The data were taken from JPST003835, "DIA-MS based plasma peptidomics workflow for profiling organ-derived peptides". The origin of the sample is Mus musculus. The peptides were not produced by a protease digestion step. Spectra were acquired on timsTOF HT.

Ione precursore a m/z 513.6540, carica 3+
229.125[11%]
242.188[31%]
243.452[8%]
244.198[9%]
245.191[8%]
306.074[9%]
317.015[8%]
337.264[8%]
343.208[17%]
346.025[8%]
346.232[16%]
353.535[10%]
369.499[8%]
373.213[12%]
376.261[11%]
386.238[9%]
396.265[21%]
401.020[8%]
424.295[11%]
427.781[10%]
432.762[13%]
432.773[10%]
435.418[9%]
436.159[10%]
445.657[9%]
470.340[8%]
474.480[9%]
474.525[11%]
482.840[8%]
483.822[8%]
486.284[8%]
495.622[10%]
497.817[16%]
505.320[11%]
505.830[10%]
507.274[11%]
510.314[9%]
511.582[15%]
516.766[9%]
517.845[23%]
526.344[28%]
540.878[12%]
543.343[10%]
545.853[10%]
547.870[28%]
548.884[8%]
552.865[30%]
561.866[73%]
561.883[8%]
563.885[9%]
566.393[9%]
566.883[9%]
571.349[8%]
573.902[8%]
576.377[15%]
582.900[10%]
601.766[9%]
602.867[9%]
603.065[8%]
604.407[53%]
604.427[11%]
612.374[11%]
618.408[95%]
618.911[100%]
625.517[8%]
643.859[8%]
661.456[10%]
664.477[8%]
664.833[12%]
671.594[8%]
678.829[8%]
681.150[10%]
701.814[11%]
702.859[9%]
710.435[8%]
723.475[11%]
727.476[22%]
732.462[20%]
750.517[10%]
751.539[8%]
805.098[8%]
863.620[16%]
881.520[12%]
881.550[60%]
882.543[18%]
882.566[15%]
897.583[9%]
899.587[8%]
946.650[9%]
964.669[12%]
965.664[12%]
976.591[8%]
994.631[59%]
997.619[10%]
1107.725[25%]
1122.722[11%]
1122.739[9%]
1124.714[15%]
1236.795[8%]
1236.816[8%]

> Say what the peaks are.
| m/z | ion |
|---|---|
| 242.188 | b2 |
| 396.265 | b4 |
| 750.517 | b7 |
| 964.669 | b9 |
| 482.840 | b9++ |
| 526.344 | b10++ |
| 1122.722 | b11 |
| 561.866 | b11++ |
| 618.408 | b12++ |
| 732.462 | b14++ |
| 946.650 | b9-H2O |
| 552.865 | b11-H2O++ |
| 618.911 | b12++ 13C |
| 965.664 | b9 13C |

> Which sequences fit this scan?
LKPGIKLTLSALLDG [99%]

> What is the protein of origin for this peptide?
Non-selective voltage-gated ion channel VDAC1 (Vdac1, Q60932), residues 264 to 278.